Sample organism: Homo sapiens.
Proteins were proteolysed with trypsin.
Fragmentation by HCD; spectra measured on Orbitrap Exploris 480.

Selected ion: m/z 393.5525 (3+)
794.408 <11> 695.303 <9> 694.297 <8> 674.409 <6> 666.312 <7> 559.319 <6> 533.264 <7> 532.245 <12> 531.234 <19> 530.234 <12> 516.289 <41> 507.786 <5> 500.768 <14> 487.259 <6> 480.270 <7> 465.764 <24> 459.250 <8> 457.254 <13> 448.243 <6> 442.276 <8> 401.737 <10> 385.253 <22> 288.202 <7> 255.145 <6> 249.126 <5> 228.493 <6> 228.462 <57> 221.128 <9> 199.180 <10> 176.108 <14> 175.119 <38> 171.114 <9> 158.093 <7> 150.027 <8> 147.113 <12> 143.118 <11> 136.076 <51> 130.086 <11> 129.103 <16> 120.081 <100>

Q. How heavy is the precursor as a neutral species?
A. Result 1177.636 Da; calc: (m/z − 1.00728) × 3.

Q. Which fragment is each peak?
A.
ion	m/z
y1	175.119
y2	288.202
y4	442.276
y7^2	401.737
y8^2	465.764
y9^2	516.289
b2	249.126
y1-17	158.093
y8-17^2	457.254
a2	221.128
int(GL-28)	143.118
int(GL)	171.114
imm. F	120.081

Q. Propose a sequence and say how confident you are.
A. FTQGRFPGLR - 99%

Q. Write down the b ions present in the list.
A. b2.

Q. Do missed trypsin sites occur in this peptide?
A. The peptide has 1, after R5.

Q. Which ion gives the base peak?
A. m/z 120.081 is imm. F: the immonium ion of phenylalanine.